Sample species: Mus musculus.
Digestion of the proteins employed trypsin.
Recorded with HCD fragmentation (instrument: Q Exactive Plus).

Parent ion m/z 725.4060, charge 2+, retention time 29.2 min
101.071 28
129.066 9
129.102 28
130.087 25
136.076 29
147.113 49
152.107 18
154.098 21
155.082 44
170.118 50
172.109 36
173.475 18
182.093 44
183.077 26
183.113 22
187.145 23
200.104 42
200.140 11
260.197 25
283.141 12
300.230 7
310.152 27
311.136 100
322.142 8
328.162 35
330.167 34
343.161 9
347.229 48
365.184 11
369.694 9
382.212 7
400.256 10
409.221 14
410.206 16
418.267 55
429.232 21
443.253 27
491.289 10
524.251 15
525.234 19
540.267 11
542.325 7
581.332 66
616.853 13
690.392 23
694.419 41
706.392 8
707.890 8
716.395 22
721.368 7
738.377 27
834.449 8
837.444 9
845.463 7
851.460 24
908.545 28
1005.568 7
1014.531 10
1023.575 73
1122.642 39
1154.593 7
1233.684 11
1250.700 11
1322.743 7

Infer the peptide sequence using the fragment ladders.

With a charge of 2+, the precursor at m/z 725.4060 amounts to 1448.797 Da as a neutral molecule.

y ladder (C-terminus first), start = water + proton (19.018):
y1 147.113: +128.095 = K
y2 260.197: +113.084 = L/I
y3 347.229: +87.032 = S
y4 418.267: +71.038 = A
y5 581.332: +163.065 = Y
y6 694.419: +113.087 = L/I
y? 908.545: +214.126 = a gap consistent with L/I + T
y? 1023.575: +115.030 = D
y? 1122.642: +99.067 = V
y? 1250.700: +128.058 = Q
Delta mass, final y ion to intact peptide (MH+): 199.10 = a gap consistent with A + Q

b ions read from the N-terminal end; the starting point is a proton (1.007):
b2 200.104: +199.097 = a gap consistent with A + Q
b3 328.162: +128.058 = Q

Together the steps give (199.097 Da)QVD(214.126 Da)LYASLK, with each open stretch written as its mass. Read L as L or I.

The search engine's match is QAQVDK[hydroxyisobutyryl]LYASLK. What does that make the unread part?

The gap of 199.097 is QA, calculated 199.096.
The gap of 214.126 is K[hydroxyisobutyryl], calculated 214.132.
Whole peptide: calculated 1448.787 Da, measured 1448.797.

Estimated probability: 90%
Ion assignments: [(101.071, "a1"), (129.102, "y1-H2O"), (130.087, "y1-NH3"), (136.076, "Imm-Y"), (147.113, "y1"), (172.109, "a2"), (182.093, "b2-H2O"), (183.077, "b2-NH3"), (200.104, "b2"), (260.197, "y2"), (310.152, "b3-H2O"), (311.136, "b3-NH3"), (322.142, "int. YAS"), (328.162, "b3"), (330.167, "int. DK[hydroxyisobutyryl]"), (343.161, "int. QVD"), (347.229, "y3"), (369.694, "b6-H2O++"), (400.256, "y4-H2O"), (409.221, "b4-H2O"), (410.206, "b4-NH3"), (418.267, "y4"), (429.232, "int. VDK[hydroxyisobutyryl]"), (443.253, "int. DK[hydroxyisobutyryl]L"), (491.289, "int. K[hydroxyisobutyryl]LY"), (524.251, "b5-H2O"), (525.234, "b5-NH3"), (581.332, "y5"), (616.853, "y10-H2O++"), (694.419, "y6"), (716.395, "precursor-H2O++"), (738.377, "b6-H2O"), (851.460, "b7-H2O"), (908.545, "y7"), (1005.568, "y8-H2O"), (1014.531, "b8-H2O"), (1023.575, "y8"), (1122.642, "y9"), (1233.684, "y10-NH3"), (1250.700, "y10")]